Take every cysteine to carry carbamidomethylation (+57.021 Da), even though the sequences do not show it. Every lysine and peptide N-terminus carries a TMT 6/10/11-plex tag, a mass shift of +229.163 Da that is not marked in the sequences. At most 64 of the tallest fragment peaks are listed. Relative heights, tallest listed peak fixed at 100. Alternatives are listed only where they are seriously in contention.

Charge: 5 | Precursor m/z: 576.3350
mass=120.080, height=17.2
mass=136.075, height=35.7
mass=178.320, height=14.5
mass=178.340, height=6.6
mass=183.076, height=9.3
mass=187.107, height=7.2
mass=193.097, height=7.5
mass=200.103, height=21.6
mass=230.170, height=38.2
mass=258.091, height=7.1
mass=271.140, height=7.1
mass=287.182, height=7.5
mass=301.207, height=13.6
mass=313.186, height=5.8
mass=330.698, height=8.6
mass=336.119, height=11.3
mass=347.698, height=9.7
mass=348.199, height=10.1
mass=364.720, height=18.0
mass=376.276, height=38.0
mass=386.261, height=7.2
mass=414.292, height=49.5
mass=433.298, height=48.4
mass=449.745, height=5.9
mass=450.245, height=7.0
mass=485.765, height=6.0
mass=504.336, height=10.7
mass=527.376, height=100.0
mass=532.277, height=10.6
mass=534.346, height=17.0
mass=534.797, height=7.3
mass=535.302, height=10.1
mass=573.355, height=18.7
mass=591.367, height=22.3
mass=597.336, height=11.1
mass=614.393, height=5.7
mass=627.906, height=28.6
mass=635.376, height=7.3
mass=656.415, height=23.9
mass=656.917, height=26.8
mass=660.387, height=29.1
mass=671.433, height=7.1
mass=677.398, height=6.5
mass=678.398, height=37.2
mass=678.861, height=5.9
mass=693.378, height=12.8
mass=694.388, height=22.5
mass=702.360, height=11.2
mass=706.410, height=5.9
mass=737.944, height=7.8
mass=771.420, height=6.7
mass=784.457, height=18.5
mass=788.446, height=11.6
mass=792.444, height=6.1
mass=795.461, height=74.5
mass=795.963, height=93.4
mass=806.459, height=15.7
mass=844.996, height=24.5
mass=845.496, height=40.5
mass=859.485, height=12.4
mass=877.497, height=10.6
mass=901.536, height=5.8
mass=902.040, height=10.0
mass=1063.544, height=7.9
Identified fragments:
* 376.276 = y1
* 433.298 = y2
* 534.346 = y3
* 591.367 = y4
* 678.398 = y5
* 806.459 = y6
* 877.497 = y7
* 301.207 = b1
* 414.292 = b2
* 527.376 = b3
* 784.457 = b5
* 627.906 = b7++
* 656.415 = b8++
* 737.944 = b9++
* 795.461 = b10++
* 844.996 = b11++
* 901.536 = b12++
* 573.355 = y4-H2O
* 287.182 = y4-H2O++
* 660.387 = y5-H2O
* 330.698 = y5-H2O++
* 788.446 = y6-H2O
* 859.485 = y7-H2O
* 693.378 = y12-H2O++
* 200.103 = int. AQ
* 258.091 = int. PC
* 271.140 = int. AQA
* 313.186 = int. IAQ
* 336.119 = int. GYD
* 136.075 = imm. Y
* 230.170 = cleaved tag
* 656.917 = b8++ M+1
* 795.963 = b10++ M+1
* 845.496 = b11++ M+1
* 902.040 = b12++ M+1
Peptide candidates:
* AILPCIKGYDVIAQAQSGTGK [favoured, 80%]
* AIIPCIKGYDVIAQAQSGTGK [outside chance, 20%]
The sequence fits with Ile and with Leu.
Neutral mass: 2876.639 Da

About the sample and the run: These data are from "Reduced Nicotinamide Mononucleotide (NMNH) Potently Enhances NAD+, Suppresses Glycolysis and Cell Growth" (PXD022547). The sample material stems from Homo sapiens. Recorded for this sample: material: cultured cells. The proteins underwent trypsin digestion. Fragmentation was carried out by HCD, with Orbitrap Fusion Lumos as the instrument.